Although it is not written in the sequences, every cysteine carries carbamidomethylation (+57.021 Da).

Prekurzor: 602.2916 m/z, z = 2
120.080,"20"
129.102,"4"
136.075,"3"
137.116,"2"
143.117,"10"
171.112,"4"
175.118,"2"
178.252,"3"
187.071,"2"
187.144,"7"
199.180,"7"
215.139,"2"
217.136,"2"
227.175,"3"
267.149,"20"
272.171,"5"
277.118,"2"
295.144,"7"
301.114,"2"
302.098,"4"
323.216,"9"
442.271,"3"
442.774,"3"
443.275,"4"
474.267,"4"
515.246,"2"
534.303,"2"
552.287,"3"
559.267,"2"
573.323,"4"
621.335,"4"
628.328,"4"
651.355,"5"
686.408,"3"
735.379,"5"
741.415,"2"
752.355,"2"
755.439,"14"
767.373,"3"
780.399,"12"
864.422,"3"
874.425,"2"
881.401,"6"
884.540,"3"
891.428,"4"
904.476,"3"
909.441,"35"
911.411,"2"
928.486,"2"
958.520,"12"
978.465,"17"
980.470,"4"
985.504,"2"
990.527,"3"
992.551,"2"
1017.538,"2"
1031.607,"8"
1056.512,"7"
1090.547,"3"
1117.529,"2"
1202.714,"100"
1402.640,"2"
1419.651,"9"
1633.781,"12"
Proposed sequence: FFEEVNDPAK[+8.0142] (99%)
Modifications: a heavy SILAC label on K10
Precursor mass error: -1.0 ppm
Intensity explained: 28%
Bond coverage: 6 of 9
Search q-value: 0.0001
Species: Homo sapiens
Stretches of unproven order: N6-D7, P8-K10
Peak annotations:
323.22  y3
552.29  y5
651.36  y6
780.40  y7
909.44  y8
1056.51  y9
295.14  b2
137.12  y1-H2O
891.43  y8-H2O
267.15  a2
120.08  F immonium

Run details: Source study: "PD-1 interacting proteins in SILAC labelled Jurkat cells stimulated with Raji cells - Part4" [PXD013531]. Source organism: Homo sapiens. Experimental condition: strain: Jurkat T cells with heavy-labelled Raji B cells; material: PD-1-OST affinity-purified complexes from cell lysate; extract: Strep-Tactin affinity purification. The sample was digested using trypsin. Instrument: Orbitrap Fusion Lumos. Peaks come from MaxQuant's processed lists, in which most multiply charged fragments are given as 1+.